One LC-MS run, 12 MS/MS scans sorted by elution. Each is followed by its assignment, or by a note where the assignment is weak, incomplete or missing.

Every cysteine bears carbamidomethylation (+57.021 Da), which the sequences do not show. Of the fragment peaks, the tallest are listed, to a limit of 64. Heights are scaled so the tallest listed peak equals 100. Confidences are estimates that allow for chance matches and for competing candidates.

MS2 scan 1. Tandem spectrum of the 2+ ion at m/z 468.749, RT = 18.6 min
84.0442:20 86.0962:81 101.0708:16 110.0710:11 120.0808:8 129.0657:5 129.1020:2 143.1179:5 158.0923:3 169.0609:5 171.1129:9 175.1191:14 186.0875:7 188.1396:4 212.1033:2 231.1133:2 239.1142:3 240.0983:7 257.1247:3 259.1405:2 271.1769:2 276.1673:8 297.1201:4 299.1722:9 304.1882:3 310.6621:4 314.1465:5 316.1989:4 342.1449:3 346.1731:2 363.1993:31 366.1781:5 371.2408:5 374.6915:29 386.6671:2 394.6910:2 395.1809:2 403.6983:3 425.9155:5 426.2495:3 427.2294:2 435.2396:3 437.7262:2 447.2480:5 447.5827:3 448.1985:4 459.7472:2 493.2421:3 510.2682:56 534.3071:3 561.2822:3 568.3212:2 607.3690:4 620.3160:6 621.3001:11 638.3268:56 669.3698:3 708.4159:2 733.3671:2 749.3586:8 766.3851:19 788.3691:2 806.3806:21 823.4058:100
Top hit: IGQQFSTR, firm, 99%
Interpreted peaks: 823.4058 y7 | 86.0962 Imm-L/I | 510.2682 y4 | 638.3268 y5 | 363.1993 y3 | 374.6915 y6-18^2 | 806.3806 y7-17 | 84.0442 Imm-Q-17 | 766.3851 y6 | 101.0708 Imm-Q | 175.1191 y1 | 621.3001 y5-17 | 299.1722 b3 | 171.1129 b2 | 276.1673 y2 | 749.3586 y6-17 | 120.0808 Imm-F | 186.0875 internal-GQ | 620.3160 y5-18 | 143.1179 a2 | 314.1465 internal-GQQ | 310.6621 y5-18^2 | 403.6983 y7-17^2 | 257.1247 internal-QQ | 158.0923 y1-17 | 493.2421 y4-17 | 259.1405 y2-17 | 346.1731 y3-17 | 271.1769 a3 | 459.7472 precursor-18^2 | 427.2294 b4

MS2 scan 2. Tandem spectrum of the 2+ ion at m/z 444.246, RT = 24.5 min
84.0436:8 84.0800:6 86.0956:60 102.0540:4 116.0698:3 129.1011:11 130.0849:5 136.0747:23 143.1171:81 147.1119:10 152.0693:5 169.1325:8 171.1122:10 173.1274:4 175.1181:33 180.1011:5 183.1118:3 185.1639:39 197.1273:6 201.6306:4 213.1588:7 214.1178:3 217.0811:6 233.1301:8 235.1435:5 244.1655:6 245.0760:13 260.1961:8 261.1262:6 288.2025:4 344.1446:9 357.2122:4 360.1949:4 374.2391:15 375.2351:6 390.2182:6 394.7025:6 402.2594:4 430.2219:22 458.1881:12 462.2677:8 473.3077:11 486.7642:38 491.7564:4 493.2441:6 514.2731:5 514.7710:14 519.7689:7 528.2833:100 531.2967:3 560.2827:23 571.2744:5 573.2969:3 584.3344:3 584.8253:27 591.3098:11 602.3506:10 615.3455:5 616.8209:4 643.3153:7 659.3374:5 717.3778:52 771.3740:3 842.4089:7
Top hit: AVDEVNLK, firm, 99%
Interpreted peaks: 143.1171 a2 | 86.0956 Imm-L/I | 717.3778 y6 | 374.2391 y3 | 458.1881 internal-DEVN | 473.3077 y4 | 129.1011 y1-18 | 602.3506 y5 | 171.1122 b2 | 147.1119 y1 | 344.1446 internal-VDE | 260.1961 y2 | 84.0436 Imm-E-18 | 84.0800 Imm-K-17 | 130.0849 y1-17 | 357.2122 y3-17 | 102.0540 Imm-E | 584.3344 y5-18

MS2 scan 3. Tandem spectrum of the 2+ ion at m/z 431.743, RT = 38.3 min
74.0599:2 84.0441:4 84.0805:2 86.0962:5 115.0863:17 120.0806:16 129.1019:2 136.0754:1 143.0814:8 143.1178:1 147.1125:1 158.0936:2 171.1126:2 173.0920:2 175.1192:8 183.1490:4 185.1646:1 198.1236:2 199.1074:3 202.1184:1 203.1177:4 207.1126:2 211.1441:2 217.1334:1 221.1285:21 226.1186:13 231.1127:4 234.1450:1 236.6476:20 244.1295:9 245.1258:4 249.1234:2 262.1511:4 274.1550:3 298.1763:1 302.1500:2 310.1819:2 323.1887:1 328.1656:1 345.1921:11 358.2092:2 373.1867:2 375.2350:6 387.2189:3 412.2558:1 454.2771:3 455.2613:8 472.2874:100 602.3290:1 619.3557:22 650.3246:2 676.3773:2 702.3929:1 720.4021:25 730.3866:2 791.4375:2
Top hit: AATFPLSR, firm, 99%
Interpreted peaks: 472.2874 y4 | 720.4021 y6 | 619.3557 y5 | 221.1285 internal-TF-28 | 236.6476 y4^2 | 115.0863 a2 | 120.0806 Imm-F | 226.1186 b3-18 | 244.1295 b3 | 143.0814 b2 | 455.2613 y4-17 | 175.1192 y1 | 375.2350 y3 | 86.0962 Imm-L/I | 231.1127 internal-TF-18 | 183.1490 internal-PL-28 | 262.1511 y2 | 245.1258 y2-17 | 454.2771 y4-18 | 387.2189 y7-18^2 | 310.1819 y5^2 | 249.1234 internal-TF | 211.1441 internal-PL | 791.4375 y7 | 74.0599 Imm-T | 373.1867 b4-18 | 158.0936 y1-17 | 173.0920 internal-AT | 358.2092 y3-17 | 702.3929 y6-18 | 298.1763 internal-PLS | 602.3290 y5-17

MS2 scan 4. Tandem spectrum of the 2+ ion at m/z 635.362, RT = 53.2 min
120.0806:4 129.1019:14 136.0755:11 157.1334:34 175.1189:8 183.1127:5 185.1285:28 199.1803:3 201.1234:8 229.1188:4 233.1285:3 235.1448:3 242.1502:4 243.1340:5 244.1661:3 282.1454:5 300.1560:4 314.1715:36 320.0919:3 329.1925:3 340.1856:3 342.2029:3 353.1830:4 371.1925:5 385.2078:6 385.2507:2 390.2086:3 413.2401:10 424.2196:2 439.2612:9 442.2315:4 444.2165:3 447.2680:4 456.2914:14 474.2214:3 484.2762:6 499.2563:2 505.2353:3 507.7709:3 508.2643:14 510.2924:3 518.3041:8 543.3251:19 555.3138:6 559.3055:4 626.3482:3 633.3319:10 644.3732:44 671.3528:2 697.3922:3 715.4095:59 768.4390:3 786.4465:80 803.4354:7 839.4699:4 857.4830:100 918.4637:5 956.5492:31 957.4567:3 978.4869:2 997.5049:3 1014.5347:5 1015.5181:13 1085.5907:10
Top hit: ALEVAAATSPIAR, firm, 99%
Interpreted peaks: 857.4830 y9 | 786.4465 y8 | 715.4095 y7 | 644.3732 y6 | 314.1715 b3 | 157.1334 a2 | 956.5492 y10 | 185.1285 b2 | 543.3251 y5 | 456.2914 y4 | 1085.5907 y11 | 413.2401 b4 | 439.2612 y4-17 | 201.1234 internal-EV-28 | 175.1189 y1 | 484.2762 b5 | 555.3138 b6 | 243.1340 internal-LE | 371.1925 internal-EVAA | 282.1454 internal-EVA-18 | 242.1502 internal-VAA | 300.1560 internal-EVA | 229.1188 internal-EV | 839.4699 y9-18 | 342.2029 internal-LEV | 626.3482 b7 | 697.3922 y7-18 | 768.4390 y8-18

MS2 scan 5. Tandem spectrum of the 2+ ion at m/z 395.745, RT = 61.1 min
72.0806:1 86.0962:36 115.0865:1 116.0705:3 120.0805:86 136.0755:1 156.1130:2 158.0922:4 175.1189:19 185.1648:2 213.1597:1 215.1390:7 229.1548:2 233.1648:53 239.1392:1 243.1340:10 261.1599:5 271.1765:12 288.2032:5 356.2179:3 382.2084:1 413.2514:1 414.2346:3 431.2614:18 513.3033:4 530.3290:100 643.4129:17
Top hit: IVFLGGGK, fair, 70%
Interpreted peaks: 530.3290 b5 | 120.0805 Imm-F | 86.0962 Imm-L/I | 431.2614 y5 | 261.1599 y3 | 414.2346 y5-17 | 185.1648 a2 | 72.0806 Imm-V | 213.1597 b2

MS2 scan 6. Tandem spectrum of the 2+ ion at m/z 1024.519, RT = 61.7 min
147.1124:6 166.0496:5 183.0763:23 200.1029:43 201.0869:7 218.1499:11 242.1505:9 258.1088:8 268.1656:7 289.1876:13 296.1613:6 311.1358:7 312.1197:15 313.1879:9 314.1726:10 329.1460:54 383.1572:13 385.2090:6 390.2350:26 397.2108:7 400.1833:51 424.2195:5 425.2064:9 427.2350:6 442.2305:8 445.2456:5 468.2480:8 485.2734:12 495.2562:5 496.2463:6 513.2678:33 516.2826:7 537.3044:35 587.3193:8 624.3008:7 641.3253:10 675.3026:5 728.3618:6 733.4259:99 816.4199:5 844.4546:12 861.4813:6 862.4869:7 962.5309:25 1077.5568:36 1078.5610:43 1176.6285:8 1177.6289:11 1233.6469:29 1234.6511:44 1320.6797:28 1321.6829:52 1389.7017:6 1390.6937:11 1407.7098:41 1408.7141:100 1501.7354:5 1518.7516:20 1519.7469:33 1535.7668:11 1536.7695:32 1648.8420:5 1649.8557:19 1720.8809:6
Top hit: AQEALQSSGVDTQPVFTAAK, firm, 99%
Interpreted peaks: 733.4259 y7 | 329.1460 b3 | 400.1833 b4 | 1234.6511 y12+i | 200.1029 b2 | 1078.5610 y10+i | 1407.7098 y14 | 1077.5568 y10 | 537.3044 y5 | 513.2678 b5 | 1519.7469 y15-17+i | 1233.6469 y12 | 1320.6797 y13 | 390.2350 y4 | 962.5309 y9 | 183.0763 b2-17 | 1518.7516 y15-17 | 312.1197 b3-17 | 289.1876 y3 | 383.1572 b4-17 | 485.2734 a5 | 844.4546 y8-17 | 1177.6289 y11+i | 218.1499 y2 | 1535.7668 y15 | 1390.6937 y14-17 | 314.1726 internal-EAL | 641.3253 b6 | 313.1879 internal-ALQ | 242.1505 internal-LQ | 1176.6285 y11 | 258.1088 internal-QE | 442.2305 internal-QEAL | 587.3193 internal-PVFTAA | 201.0869 internal-EA | 311.1358 b3-18 | 516.2826 internal-PVFTA | 624.3008 b6-17 | 728.3618 b7 | 147.1124 y1 | 296.1613 internal-EAL-18 | 861.4813 y8 | 1389.7017 y14-18 | 495.2562 b5-18 | 1648.8420 y16 | 816.4199 y16-17^2 | 445.2456 internal-PVFT

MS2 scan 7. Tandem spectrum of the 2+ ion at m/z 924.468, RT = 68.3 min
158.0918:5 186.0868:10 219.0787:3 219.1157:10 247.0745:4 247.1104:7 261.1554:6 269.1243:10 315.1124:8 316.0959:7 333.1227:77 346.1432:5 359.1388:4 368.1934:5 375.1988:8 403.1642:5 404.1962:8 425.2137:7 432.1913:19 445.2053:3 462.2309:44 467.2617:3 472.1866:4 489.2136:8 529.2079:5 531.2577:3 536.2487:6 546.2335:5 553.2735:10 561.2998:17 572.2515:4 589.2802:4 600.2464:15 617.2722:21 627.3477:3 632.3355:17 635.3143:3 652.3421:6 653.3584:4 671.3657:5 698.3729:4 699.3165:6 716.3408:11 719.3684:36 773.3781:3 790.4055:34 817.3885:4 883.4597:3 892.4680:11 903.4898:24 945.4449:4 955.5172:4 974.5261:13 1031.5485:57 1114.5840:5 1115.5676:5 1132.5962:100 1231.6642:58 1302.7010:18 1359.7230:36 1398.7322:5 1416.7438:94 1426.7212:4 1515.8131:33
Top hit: NAM[Oxidation]VGGAVTGALASAVSNNK, firm, 99%
Interpreted peaks: 1132.5962 y12 | 1416.7438 y16 | 333.1227 b3 | 1231.6642 y13 | 1031.5485 y11 | 462.2309 y4 | 719.3684 y7 | 1359.7230 y15 | 790.4055 y8 | 1515.8131 y17 | 903.4898 y9 | 617.2722 b7 | 432.1913 b4 | 1302.7010 y14 | 632.3355 y6 | 561.2998 y5 | 600.2464 b7-17 | 974.5261 y10 | 892.4680 precursor-64^2 | 716.3408 b8 | 269.1243 b3-64 | 219.1157 internal-M[Oxidation]V-28 | 553.2735 b7-64 | 186.0868 b2 | 404.1962 a4 | 315.1124 b3-18 | 375.1988 y3 | 489.2136 b5 | 316.0959 b3-17 | 247.1104 internal-M[Oxidation]V | 425.2137 b5-64 | 699.3165 b8-17 | 261.1554 y2 | 652.3421 b8-64 | 1114.5840 y12-18 | 546.2335 b6 | 1115.5676 y12-17 | 671.3657 y15-18^2 | 1398.7322 y16-18 | 368.1934 b4-64 | 529.2079 b6-17 | 158.0918 a2 | 945.4449 b11 | 472.1866 b5-17 | 589.2802 a7 | 817.3885 b9 | 445.2053 y4-17 | 773.3781 y8-17 | 219.0787 internal-AM[Oxidation]

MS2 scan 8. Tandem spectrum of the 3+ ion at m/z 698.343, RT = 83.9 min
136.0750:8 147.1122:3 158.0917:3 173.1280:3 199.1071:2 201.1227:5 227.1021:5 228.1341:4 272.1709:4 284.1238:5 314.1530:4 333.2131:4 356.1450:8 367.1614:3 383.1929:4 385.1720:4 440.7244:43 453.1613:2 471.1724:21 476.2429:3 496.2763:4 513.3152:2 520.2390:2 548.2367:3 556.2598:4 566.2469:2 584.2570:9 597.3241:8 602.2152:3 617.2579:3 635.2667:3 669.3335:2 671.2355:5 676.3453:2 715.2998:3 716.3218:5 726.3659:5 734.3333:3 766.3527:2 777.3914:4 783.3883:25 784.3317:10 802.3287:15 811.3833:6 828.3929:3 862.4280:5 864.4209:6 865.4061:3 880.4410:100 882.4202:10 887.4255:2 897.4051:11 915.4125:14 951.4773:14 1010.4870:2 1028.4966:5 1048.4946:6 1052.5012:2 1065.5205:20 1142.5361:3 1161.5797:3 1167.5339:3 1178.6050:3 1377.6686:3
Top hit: ISMPEEDLLNAPGETYSVK, firm, 99%
Interpreted peaks: 880.4410 y8 | 440.7244 y8^2 | 783.3883 y7 | 471.1724 internal-PEED | 1065.5205 y10 | 802.3287 b7 | 915.4125 b8 | 951.4773 y9 | 897.4051 b8-18 | 584.2570 internal-PEEDL | 136.0750 Imm-Y | 356.1450 internal-PEE | 597.3241 y5 | 1048.4946 y10-17 | 201.1227 b2 | 862.4280 y8-18 | 1028.4966 b9 | 227.1021 internal-PE | 284.1238 internal-PGE | 726.3659 y6 | 228.1341 internal-LN | 383.1929 y7-18^2 | 496.2763 y4 | 333.2131 y3 | 314.1530 b3-18 | 385.1720 internal-PGET | 635.2667 internal-PGETYS | 1178.6050 y11 | 1161.5797 y11-17 | 147.1122 y1 | 476.2429 y9^2 | 1142.5361 b10 | 548.2367 internal-PGETY | 173.1280 a2 | 1010.4870 b9-18 | 199.1071 internal-PE-28

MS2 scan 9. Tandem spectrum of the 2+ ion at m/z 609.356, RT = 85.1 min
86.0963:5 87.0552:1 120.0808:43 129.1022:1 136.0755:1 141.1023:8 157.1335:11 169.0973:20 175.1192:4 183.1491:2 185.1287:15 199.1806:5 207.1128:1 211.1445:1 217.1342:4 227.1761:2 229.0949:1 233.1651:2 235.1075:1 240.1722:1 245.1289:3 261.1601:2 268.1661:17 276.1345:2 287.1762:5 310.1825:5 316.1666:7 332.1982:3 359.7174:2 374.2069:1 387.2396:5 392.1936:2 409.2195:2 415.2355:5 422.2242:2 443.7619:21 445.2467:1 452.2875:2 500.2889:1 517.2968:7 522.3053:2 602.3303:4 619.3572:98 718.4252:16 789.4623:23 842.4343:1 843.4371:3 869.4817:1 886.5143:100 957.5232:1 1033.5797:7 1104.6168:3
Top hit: LAFPAVPIYAR, firm, 99%
Interpreted peaks: 886.5143 y8 | 619.3572 y5 | 120.0808 Imm-F | 789.4623 y7 | 443.7619 y8^2 | 169.0973 internal-PA | 268.1661 internal-PAV | 718.4252 y6 | 185.1287 b2 | 157.1335 a2 | 141.1023 internal-PA-28 | 316.1666 internal-AFP | 1033.5797 y9 | 517.2968 y9^2 | 415.2355 internal-FPAV | 310.1825 y5^2 | 86.0963 Imm-L/I | 175.1192 y1 | 217.1342 internal-FP-28 | 602.3303 y5-17 | 245.1289 internal-FP | 1104.6168 y10 | 332.1982 b3 | 392.1936 y3-17 | 522.3053 y4 | 359.7174 y6^2 | 409.2195 y3 | 183.1491 internal-PI-28 | 207.1128 internal-YA-28 | 211.1445 internal-PI | 500.2889 b5 | 445.2467 internal-PIYA | 869.4817 y8-17 | 235.1075 internal-YA | 136.0755 Imm-Y | 374.2069 internal-PIY

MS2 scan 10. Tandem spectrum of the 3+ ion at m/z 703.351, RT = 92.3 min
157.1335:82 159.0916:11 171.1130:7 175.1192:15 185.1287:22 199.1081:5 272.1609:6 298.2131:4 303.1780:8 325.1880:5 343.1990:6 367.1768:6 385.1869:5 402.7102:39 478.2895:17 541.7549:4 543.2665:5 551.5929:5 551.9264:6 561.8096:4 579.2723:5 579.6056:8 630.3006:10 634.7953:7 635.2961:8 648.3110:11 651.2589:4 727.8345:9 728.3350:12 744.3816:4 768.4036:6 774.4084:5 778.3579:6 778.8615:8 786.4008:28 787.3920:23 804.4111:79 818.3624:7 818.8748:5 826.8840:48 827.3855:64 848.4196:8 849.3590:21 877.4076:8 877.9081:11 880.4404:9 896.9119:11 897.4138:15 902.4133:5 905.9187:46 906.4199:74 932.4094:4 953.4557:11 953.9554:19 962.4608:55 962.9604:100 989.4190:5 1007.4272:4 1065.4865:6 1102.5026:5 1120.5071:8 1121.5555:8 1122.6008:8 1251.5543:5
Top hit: AILGTPTWWYDPNDFRR, firm, 99%
Interpreted peaks: 962.9604 y15^2+i | 157.1335 a2 | 804.4111 y6 | 906.4199 y14^2+i | 827.3855 y12^2+i | 962.4608 y15^2 | 826.8840 y12^2 | 905.9187 y14^2 | 402.7102 y6^2 | 786.4008 y6-18 | 787.3920 y6-17 | 185.1287 b2 | 849.3590 internal-PTWWYD | 953.9554 y15-17^2 | 478.2895 y3 | 897.4138 y14-17^2 | 175.1192 y1 | 728.3350 y10^2+i | 896.9119 y14-18^2 | 877.9081 y13^2+i | 159.0916 Imm-W | 953.4557 y15-18^2 | 630.3006 internal-PNDFR | 727.8345 y10^2 | 635.2961 y9^2+i | 778.8615 y11^2+i | 877.4076 y13^2 | 634.7953 y9^2 | 171.1130 internal-LG | 778.3579 y11^2 | 272.1609 internal-LGT | 367.1768 internal-PTW-18 | 902.4133 y7-17 | 385.1869 internal-PTW | 1251.5543 y9-17 | 199.1081 internal-TP | 298.2131 b3 | 651.2589 internal-WWYD | 541.7549 y8^2

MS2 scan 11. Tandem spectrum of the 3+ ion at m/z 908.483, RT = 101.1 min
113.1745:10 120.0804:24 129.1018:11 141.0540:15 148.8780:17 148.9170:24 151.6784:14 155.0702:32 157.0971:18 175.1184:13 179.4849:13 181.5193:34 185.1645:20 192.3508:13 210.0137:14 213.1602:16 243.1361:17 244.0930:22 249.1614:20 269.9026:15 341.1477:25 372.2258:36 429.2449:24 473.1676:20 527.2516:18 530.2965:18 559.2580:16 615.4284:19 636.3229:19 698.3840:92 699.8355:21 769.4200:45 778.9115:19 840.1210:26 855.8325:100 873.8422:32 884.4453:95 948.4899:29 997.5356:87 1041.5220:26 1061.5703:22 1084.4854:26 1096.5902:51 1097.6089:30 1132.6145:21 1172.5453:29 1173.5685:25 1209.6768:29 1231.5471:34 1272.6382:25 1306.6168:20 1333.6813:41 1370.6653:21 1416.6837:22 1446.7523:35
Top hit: FAPDQSVEQLGVSGVLVLDAPATGPAGK, good, 90%
Interpreted peaks: 884.4453 y10 | 698.3840 y8 | 997.5356 y11 | 1096.5902 y12 | 769.4200 y9 | 372.2258 y4 | 1172.5453 b11 | 1209.6768 y13 | 341.1477 internal-PDQ | 120.0804 Imm-F | 429.2449 y5 | 530.2965 y6 | 559.2580 b5 | 129.1018 y1-18

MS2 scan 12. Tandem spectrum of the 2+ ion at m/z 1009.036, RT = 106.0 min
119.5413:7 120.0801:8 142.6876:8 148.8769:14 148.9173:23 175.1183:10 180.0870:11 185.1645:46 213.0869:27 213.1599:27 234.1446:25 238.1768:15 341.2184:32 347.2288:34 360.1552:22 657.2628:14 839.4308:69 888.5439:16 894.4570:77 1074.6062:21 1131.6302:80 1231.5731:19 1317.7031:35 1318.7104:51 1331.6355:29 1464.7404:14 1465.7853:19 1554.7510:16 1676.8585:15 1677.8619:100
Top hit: IVQPDFWGGESELLVLSK, good, 90%
Interpreted peaks: 1131.6302 y11 | 894.4570 y16-17^2 | 1318.7104 y12+i | 185.1645 a2 | 1317.7031 y12 | 347.2288 y3 | 341.2184 b3 | 213.1599 b2 | 213.0869 internal-PD | 234.1446 y2 | 360.1552 internal-PDF | 1074.6062 y10 | 888.5439 y8 | 1554.7510 b14-17 | 1676.8585 y15 | 120.0801 Imm-F

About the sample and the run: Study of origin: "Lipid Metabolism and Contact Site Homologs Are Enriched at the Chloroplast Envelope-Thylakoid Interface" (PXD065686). The sample under study is from Lathyrus oleraceus. Experimental condition: material: chloroplast membrane fraction; extract: sucrose gradient membrane fraction, in-gel tryptic digest. enzyme=trypsin. The peptides were measured on Orbitrap Eclipse.